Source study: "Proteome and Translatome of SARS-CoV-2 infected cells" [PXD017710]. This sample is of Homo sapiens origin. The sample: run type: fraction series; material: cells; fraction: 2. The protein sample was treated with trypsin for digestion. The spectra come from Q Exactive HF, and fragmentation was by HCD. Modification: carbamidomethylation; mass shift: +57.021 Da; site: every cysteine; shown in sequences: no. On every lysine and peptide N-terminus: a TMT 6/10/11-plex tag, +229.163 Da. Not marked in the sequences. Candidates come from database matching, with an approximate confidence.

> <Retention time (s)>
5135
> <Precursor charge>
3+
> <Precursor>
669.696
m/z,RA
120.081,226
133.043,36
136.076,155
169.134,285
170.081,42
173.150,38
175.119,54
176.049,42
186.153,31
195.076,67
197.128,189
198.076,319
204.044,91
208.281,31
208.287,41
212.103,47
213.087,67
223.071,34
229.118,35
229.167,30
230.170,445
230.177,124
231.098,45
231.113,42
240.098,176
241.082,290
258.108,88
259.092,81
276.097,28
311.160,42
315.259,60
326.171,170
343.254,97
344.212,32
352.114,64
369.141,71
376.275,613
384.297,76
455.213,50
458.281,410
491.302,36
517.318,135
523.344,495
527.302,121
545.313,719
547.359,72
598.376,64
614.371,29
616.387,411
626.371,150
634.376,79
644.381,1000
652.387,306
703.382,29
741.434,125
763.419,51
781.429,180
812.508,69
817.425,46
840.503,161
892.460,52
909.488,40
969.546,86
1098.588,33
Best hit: LDSVPVEEQEEFK
Certainty: 0.99
PTMs: only the fixed ones | Chemical formula: C84[13C]8H145N17[15N]2O30 | Backbone bonds with an ion: 12 of 12 | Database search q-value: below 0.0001 | From protein: Kinetochore protein Nuf2 (NUF2, Q9BZD4) | Measured neutral mass: 2006.066 Da
Assigned peaks: 376.28 is y1; 523.34 is y2; 652.39 is y3; 781.43 is y4; 909.49 is y5; 343.25 is b1; 458.28 is b2; 545.31 is b3; 644.38 is b4; 741.43 is b5; 840.50 is b6; 969.55 is b7; 1098.59 is b8; 634.38 is y3-H2O; 763.42 is y4-H2O; 892.46 is y5-NH3; 527.30 is b3-H2O; 626.37 is b4-H2O; 315.26 is a1; 517.32 is a3; 616.39 is a4; 812.51 is a6; 169.13 is VP-CO internal; 197.13 is VP internal; 229.12 is VE internal; 231.10 is EE-CO internal; 240.10 is EQ-H2O internal; 241.08 is EE-H2O internal; 258.11 is EQ internal; 259.09 is EE internal; 326.17 is PVE internal; 455.21 is PVEE internal; 120.08 is imm F; 230.17 is whole tag